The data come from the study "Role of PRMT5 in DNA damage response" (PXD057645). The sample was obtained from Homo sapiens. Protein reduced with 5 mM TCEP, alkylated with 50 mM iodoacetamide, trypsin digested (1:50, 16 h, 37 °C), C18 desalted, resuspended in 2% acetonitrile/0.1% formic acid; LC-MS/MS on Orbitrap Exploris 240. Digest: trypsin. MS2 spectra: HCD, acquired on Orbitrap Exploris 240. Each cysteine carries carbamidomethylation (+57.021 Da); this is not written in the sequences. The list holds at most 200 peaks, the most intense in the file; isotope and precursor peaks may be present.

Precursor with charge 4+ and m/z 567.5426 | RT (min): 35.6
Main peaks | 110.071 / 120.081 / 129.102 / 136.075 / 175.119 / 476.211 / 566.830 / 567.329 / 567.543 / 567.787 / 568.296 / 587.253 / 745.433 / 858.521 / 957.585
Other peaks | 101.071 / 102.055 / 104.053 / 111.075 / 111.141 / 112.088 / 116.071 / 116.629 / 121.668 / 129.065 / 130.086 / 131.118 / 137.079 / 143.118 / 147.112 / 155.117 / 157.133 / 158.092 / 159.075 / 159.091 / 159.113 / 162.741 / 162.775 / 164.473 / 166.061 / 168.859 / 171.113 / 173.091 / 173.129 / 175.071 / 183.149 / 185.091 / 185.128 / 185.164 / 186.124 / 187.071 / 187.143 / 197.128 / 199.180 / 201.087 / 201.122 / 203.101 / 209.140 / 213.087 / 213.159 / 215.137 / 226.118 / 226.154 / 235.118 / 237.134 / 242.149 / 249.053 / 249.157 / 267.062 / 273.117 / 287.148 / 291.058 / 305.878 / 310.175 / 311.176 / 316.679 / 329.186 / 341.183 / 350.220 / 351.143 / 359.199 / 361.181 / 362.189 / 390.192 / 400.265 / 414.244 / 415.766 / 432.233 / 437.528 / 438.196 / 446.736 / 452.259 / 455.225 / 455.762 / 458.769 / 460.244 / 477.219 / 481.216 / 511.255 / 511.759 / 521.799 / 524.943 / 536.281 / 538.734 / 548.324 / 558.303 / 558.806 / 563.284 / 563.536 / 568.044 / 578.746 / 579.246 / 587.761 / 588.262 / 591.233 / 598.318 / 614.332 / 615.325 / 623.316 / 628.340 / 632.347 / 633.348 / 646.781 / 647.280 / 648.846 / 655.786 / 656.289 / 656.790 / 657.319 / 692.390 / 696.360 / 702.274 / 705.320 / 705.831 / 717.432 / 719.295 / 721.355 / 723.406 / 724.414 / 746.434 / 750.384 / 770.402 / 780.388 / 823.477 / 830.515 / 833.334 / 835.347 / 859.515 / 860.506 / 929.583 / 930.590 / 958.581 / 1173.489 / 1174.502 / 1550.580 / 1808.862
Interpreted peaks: y1+ +R (175.119), y3+ +AD (361.181), y4+ +D (476.211), y5+ +D (591.233), y6+ +Q (719.295), y7+ +N (833.334), y8++ +K (481.216), y9++ +D (538.734), y10++ +P (587.253), y11++ +H (655.786), y11+++ (437.528), y12++ +V (705.320), b3+ +FRQ (432.233), b5+ +LS (632.347), b5++ (316.679), b6+ +I (745.433), b7+ +L (858.521), b8+ +V (957.585), y1-NH3+ (158.092), y2-NH3+ (273.117), y6-NH3+ (702.274), y6-H2O++ (351.143), y10-NH3++ (578.746), y11-H2O++ (646.781), b2-NH3+ (287.148), b5-H2O+ (614.332), b5-NH3+ (615.325), a8+ (929.583), prec-NH3++++ (563.284), prec++++ (567.543), int(DA-CO) (159.075), int(LS-CO) (173.129), int(PD-CO) (185.091), int(LV-CO) (185.164), int(DA) (187.071), int(LS) (201.122), int(VH-CO) (209.140), int(PD) (213.087), int(LV) (213.159), int(HP) (235.118), int(VH) (237.134), int(QL) (242.149), int(PDK) (341.183), int(LVH) (350.220), int(PDKN) (455.225), Q immonium (101.071), H immonium (110.071), R-NH3 immonium (112.088), F immonium (120.081), H immonium M+1 (111.075), prec-NH3++++ M+1 (563.536), y10-NH3++ M+1 (579.246), y10++ M+1 (587.761), y10++ M+2 (588.262), b5+ M+1 (633.348), y11-H2O++ M+1 (647.280), y11++ M+1 (656.289), y11++ M+2 (656.790), b6+ M+1 (746.434), a8+ M+1 (930.590), b8+ M+1 (958.581)
Peptide: FRQLSILVHPDKNQDDADR (99%)
Modifications: none | Chemical formula: C97H155N31O32 | Monoisotopic mass: 2266.1454 Da | Precursor mass error: -1.8 ppm | Bonds covered: 14 of 18 | Source protein: DnaJ homolog subfamily C member 8 (DNAJC8, O75937) | Organism: Homo sapiens | Precursor neutral mass: 2266.141 Da | Order not fixed by the main ion series: F1-Q3, L4-S5, A17-D18